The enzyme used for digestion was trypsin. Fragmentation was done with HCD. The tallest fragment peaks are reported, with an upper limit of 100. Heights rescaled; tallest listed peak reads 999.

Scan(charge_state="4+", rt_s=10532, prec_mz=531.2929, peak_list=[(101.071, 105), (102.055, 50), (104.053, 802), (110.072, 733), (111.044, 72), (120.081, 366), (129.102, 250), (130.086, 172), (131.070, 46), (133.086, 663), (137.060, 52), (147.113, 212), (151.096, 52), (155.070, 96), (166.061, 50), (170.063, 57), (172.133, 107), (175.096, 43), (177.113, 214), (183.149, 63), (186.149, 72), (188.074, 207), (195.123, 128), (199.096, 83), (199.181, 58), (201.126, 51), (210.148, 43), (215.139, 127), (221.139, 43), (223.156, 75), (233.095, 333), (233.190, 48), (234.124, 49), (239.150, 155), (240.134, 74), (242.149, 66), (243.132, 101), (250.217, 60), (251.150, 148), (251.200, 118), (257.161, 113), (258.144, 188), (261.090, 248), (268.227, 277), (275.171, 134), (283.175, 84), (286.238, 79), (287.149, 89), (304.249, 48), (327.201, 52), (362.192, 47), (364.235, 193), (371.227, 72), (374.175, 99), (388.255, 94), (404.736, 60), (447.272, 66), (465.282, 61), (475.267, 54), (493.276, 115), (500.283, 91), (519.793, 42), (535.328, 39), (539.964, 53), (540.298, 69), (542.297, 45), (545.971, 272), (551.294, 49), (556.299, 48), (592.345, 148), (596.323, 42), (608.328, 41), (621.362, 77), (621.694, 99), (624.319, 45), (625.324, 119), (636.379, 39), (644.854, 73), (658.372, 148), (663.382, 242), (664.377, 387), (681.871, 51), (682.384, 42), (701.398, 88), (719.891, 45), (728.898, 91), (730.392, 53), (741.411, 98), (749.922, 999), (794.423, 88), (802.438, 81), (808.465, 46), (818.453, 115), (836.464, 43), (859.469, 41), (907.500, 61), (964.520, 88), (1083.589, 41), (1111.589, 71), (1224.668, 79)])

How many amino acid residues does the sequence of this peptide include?
19 amino acid residues.

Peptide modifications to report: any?
Modifications to report: none.

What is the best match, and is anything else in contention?
MELLHPLGRDSPIAGFLQK (confidence 99%)

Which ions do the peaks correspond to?
imm. Q 101.07, imm. E 102.06, imm. M 104.05, imm. H 110.07, imm. F 120.08, y1-H2O 129.10, y1-NH3 130.09, y1 147.11, int(EL-CO) 215.14, int(LH-CO) 223.16, a2 233.10, int(LQ) 242.15, int(EL) 243.13, int(LH) 251.15, y2-H2O 257.16, y2-NH3 258.14, b2 261.09, y2 275.17, int(LLH) 364.24, y3-NH3 371.23, b3 374.18, y3 388.26, int(ELLH) 493.28, y14^3+ 500.28, y4 535.33, y15^3+ 545.97, y5 592.35, a5 596.32, y17^3+ 621.36, y17^3+ iso1 621.69, b5 624.32, b11^2+ 625.32, y12^2+ 644.85, y6 663.38, y18^3+ 664.38, y13^2+ 701.40, b13^2+ 730.39, y14-NH3^2+ 741.41, y14^2+ 749.92, b15^2+ 794.42, y15^2+ 818.45

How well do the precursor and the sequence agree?
The m/z should be 531.2924 in theory, so the error is +0.9 ppm.

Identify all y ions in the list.
y1, y2, y3, y4, y5, y6, y12, y13, y14, y15, y17 and y18.

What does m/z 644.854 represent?
That's y12^2+ at m/z 644.854, in other words the last 12 residues (GRDSPIAGFLQK), charge 2+.